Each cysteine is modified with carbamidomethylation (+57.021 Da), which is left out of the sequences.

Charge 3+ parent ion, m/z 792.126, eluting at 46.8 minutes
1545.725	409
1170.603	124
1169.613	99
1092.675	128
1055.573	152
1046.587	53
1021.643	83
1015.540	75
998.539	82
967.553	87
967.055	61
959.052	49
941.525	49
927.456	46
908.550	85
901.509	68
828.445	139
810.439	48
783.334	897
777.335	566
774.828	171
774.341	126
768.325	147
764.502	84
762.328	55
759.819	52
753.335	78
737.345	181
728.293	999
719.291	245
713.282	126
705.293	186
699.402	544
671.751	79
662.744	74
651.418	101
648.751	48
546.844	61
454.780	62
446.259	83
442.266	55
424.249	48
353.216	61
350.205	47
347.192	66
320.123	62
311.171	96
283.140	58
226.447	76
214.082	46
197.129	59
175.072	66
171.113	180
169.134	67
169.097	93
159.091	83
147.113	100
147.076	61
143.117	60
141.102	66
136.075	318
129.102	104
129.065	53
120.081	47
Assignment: VALSAPLKQIALNGGLEPGVVAEK
Match probability: 99%
Molecular formula: C107H184N28O32 | Theoretical neutral mass: 2373.3631 Da | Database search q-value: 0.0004
Fragment annotation: 129.102 (y1-H2O); 143.117 (a2); 147.113 (y1); 171.113 (b2); 347.192 (y3); 350.205 (y7++); 353.216 (b4-H2O); 442.266 (b5); 446.259 (y4); 454.780 (b9++); 546.844 (b11++); 651.418 (internal-PLKQIA); 699.402 (y7); 810.439 (y8-H2O); 828.445 (y8); 908.550 (b9); 941.525 (y9); 967.055 (y19++); 967.553 (y19++ isotope); 1021.643 (b10); 1055.573 (y11); 1092.675 (b11); 1169.613 (y12)

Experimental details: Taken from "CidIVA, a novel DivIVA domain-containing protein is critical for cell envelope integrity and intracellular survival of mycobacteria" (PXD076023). Recorded for this sample: organism: Mycobacterium smegmatis; material: cell lysate immunoprecipitate; treatment: anti-FLAG pull-down; time: 12 h growth. Cleavage enzyme: trypsin. Recorded with HCD fragmentation (instrument: orbitrap).